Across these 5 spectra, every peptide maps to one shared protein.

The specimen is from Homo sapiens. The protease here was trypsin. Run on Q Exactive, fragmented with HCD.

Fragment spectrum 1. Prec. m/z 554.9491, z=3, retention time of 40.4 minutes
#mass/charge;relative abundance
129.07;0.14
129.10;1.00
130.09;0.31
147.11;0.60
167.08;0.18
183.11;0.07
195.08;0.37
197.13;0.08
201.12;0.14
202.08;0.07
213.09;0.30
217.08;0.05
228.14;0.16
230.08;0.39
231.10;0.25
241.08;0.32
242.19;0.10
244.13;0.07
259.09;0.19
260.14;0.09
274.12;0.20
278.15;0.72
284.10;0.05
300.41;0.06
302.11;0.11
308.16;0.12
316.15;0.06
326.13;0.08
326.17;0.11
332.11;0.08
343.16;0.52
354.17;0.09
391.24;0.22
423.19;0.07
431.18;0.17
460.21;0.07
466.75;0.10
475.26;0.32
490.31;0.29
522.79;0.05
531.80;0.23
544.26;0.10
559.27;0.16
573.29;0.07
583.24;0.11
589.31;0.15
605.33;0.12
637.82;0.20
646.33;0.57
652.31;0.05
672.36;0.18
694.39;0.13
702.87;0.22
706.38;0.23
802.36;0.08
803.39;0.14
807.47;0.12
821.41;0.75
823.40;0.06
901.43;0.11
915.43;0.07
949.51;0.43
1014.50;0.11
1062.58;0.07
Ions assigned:
129.10 → y1-H2O
821.41 → y7
278.15 → y2
147.11 → y1
646.33 → y11++
343.16 → internal IND
949.51 → y8
230.08 → internal ND
475.26 → y8++
241.08 → b2-H2O
130.09 → y1-NH3
490.31 → y4
231.10 → a2
706.38 → y6
531.80 → y9++
702.87 → y12++
391.24 → y3
637.82 → y11-NH3++
259.09 → b2
431.18 → internal DTDV
228.14 → internal IN
589.31 → y10++
803.39 → y7-H2O
605.33 → y5
583.24 → b5-H2O
466.75 → y8-NH3++
242.19 → internal IK
260.14 → y2-H2O
354.17 → b3-H2O
332.11 → internal DTD
1062.58 → y9
244.13 → internal KD
460.21 → internal KDTD
202.08 → internal ND-CO
316.15 → internal TDV
217.08 → internal DT
Rank 1: EEINDIKDTDVIMK, 0.99

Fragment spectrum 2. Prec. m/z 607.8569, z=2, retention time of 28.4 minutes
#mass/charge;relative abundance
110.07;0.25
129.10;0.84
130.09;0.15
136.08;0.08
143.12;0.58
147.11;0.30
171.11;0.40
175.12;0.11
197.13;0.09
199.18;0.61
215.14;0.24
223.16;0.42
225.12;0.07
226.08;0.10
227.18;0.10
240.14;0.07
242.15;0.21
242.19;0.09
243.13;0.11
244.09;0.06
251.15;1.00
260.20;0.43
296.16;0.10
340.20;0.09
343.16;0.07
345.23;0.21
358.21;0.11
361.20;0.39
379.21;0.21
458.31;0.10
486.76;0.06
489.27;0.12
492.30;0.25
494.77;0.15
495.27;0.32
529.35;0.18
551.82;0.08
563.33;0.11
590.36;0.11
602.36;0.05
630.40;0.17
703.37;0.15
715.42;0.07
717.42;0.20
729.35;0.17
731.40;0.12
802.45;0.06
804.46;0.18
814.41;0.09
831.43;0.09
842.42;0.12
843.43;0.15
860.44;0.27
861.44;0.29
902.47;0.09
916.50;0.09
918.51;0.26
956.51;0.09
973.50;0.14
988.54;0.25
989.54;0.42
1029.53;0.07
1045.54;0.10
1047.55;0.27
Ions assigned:
129.10 → y1-H2O
199.18 → a2
260.20 → y2
147.11 → y1
861.44 → y7 isotope
860.44 → y7
988.54 → y8
494.77 → y8++
130.09 → y1-NH3
731.40 → y6
842.42 → y7-H2O
489.27 → y4
227.18 → b2
242.19 → y2-H2O
343.16 → internal IND
602.36 → y5
Rank 1: IIKEEINDIK, 0.99

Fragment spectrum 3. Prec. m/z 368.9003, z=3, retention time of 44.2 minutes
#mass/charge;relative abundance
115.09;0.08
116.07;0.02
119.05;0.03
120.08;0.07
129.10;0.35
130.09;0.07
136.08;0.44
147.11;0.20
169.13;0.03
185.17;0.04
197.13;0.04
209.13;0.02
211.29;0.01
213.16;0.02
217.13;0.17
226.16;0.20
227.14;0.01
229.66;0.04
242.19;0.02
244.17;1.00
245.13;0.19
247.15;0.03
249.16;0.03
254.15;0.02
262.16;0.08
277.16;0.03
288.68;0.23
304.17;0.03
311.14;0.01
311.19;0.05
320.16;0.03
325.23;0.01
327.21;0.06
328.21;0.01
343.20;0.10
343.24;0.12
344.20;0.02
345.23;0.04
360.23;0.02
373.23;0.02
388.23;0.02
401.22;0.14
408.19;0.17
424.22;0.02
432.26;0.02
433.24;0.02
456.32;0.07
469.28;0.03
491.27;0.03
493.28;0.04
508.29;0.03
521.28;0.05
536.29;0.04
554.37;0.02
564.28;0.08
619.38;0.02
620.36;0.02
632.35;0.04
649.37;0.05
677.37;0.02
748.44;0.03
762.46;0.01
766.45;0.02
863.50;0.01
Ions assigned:
244.17 → y2
136.08 → imm(Y)
129.10 → y1-H2O
147.11 → y1
226.16 → y2-H2O
245.13 → internal PF
217.13 → internal PF-CO
408.19 → internal PFY
343.24 → y3
456.32 → y4
120.08 → imm(F)
130.09 → y1-NH3
521.28 → internal PFYL
649.37 → b5
185.17 → internal LV-CO
536.29 → internal KPFY
632.35 → b5-NH3
197.13 → internal VP
249.16 → internal YL-CO
277.16 → internal YL
169.13 → internal VP-CO
469.28 → b4-NH3
619.38 → y5
242.19 → b2
373.23 → internal KPF
213.16 → internal LV
424.22 → internal FYL
766.45 → y6
432.26 → y7++
762.46 → b6
227.14 → y2-NH3
863.50 → y7
325.23 → y3-H2O
Rank 1: LKPFYLVPK, 0.99

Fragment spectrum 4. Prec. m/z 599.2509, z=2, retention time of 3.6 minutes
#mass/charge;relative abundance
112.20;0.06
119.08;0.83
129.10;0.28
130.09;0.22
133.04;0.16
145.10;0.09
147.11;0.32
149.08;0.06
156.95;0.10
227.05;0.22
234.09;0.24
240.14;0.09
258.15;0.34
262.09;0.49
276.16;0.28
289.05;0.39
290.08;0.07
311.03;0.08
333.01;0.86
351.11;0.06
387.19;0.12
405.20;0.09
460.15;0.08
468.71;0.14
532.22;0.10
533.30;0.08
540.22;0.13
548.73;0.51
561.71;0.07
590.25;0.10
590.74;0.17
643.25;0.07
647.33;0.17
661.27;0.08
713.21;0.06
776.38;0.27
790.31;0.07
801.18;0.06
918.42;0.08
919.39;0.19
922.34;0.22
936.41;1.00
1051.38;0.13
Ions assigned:
936.41 → y7
548.73 → y8++
262.09 → b2
258.15 → y2-H2O
147.11 → y1
129.10 → y1-H2O
276.16 → y2
776.38 → y6
234.09 → a2
130.09 → y1-NH3
922.34 → b7
919.39 → y7-NH3
590.74 → prec-NH3++
647.33 → y5
133.04 → imm(C(cam))
468.71 → y7++
1051.38 → b8
540.22 → y8-NH3++
387.19 → y3-H2O
590.25 → prec-H2O++
532.22 → internal C(+57.02)ENK
405.20 → y3
918.42 → y7-H2O
533.30 → y4
290.08 → internal C(+57.02)E
Rank 1: TC(+57.02)C(+57.02)ENKEEK, 0.99

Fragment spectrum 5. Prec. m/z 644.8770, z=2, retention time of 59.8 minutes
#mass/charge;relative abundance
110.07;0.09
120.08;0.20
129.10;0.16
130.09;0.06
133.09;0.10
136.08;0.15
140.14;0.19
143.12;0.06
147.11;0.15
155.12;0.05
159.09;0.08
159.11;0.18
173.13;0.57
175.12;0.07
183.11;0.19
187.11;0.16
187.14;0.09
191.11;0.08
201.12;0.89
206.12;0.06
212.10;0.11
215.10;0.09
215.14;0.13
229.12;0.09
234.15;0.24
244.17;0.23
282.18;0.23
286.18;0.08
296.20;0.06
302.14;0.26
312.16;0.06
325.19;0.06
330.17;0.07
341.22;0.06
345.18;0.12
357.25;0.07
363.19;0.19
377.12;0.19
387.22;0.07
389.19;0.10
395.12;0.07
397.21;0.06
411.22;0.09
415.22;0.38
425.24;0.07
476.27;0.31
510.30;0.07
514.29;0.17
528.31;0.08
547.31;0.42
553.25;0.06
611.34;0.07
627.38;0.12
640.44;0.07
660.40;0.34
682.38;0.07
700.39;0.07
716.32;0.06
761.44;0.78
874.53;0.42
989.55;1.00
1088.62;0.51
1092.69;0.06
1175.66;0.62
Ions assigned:
989.55 → y9
201.12 → b2
761.44 → y7
1175.66 → y11
173.13 → a2
1088.62 → y10
874.53 → y8
547.31 → y5
415.22 → b4
660.40 → y6
476.27 → y4
302.14 → internal SVD
234.15 → y2
282.18 → b3-H2O
363.19 → y3
183.11 → b2-H2O
159.11 → internal SV-CO
187.11 → internal SV
129.10 → y1-H2O
147.11 → y1
215.14 → internal IT
345.18 → y3-H2O
229.12 → internal DI
187.14 → internal IT-CO
215.10 → internal VD
528.31 → b5
286.18 → internal TLA
330.17 → internal DIT
611.34 → b6-H2O
510.30 → b5-H2O
387.22 → a4
130.09 → y1-NH3
312.16 → internal DIT-H2O
397.21 → b4-H2O
Rank 1: ISVDITLALESK, 0.99

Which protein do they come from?
Cyclic GMP-AMP synthase (CGAS, Q8N884).

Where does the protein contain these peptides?
IIKEEINDIK (283-292), EEINDIKDTDVIMK (286-299), ISVDITLALESK (316-327), LKPFYLVPK (354-362), TCCENKEEK (395-403).

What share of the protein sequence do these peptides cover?
Coverage by residue: 47 of 522 (9%).